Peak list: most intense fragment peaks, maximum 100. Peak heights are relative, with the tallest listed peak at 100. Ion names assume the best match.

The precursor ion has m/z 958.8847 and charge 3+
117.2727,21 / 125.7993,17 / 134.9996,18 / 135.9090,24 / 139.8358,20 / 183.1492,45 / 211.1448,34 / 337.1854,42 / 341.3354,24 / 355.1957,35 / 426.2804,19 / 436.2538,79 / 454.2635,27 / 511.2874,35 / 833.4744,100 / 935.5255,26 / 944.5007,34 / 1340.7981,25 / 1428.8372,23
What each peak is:
y7: 833.4744
y13: 1428.8372
b2 +(+26.02)-AL: 211.1448
b4 +GS: 355.1957
b5 +V: 454.2635
b6 +G: 511.2874
b10: 935.5255
y8-NH3: 944.5007
y12-NH3: 1340.7981
b4-H2O: 337.1854
b5-H2O: 436.2538
a2: 183.1492
Possible identities:
1) (+26.02)-ALGSVGPVDLLVNNAAVALLQPFLEVTK [40%]

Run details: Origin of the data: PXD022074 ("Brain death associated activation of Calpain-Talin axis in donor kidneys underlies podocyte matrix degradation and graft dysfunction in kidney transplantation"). Taxonomy: Homo sapiens. Experimental condition: run type: fraction series; material: kidney cortex biopsy, pooled; fraction: gel slice 19. Digested with trypsin. Run on Q Exactive HF.